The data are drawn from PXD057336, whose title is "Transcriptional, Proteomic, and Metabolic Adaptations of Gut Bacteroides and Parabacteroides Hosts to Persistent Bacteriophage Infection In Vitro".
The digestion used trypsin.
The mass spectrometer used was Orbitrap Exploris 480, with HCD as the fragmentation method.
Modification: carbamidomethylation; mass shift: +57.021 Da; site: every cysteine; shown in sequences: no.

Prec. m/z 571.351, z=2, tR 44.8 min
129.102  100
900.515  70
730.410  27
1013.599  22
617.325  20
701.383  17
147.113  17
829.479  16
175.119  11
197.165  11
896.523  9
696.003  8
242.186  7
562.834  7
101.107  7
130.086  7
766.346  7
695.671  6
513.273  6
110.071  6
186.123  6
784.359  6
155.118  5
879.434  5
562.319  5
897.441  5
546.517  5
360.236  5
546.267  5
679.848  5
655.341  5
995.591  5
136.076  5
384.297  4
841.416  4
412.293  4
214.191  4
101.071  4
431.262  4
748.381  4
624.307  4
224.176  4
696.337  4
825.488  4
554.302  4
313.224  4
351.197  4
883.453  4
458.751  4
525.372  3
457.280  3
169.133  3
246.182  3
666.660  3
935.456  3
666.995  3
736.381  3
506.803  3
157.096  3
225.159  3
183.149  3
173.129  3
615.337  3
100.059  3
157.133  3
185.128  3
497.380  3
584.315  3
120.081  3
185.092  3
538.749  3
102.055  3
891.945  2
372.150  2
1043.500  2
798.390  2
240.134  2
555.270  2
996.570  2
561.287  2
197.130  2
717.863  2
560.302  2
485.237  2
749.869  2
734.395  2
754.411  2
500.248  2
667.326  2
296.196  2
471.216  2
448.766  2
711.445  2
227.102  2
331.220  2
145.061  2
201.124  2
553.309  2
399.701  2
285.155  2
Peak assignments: {"147.113": "y1 +K", "246.182": "y2 +V", "431.262": "y4 +NA", "560.302": "y5 +E", "617.325": "y6 +G", "730.410": "y7 +I", "829.479": "y8 +V", "900.515": "y9 +A", "1013.599": "y10 +I", "242.186": "b2 +KI", "313.224": "b3 +A", "412.293": "b4 +V", "525.372": "b5 +I", "711.445": "b7 +GE", "825.488": "b8 +N", "896.523": "b9 +A", "448.766": "b9^2", "995.591": "b10 +V", "129.102": "y1-18", "130.086": "y1-17", "996.570": "y10-17", "224.176": "b2-18", "225.159": "b2-17", "296.196": "b3-17", "101.107": "a1", "214.191": "a2", "384.297": "a4", "497.380": "a5", "562.834": "prec-17^2", "157.133": "int(IA-28)", "185.128": "int(IA)", "285.155": "int(NAV)", "372.150": "int(GENA)", "102.055": "Imm-E"}
Candidate: KIAVIGENAVK, probability 99%
Modifications: none
Formula: C51H92N14O15
Monoisotopic mass: 1140.6867 Da
Observed mass: 1140.687 Da
Order taken from the database: none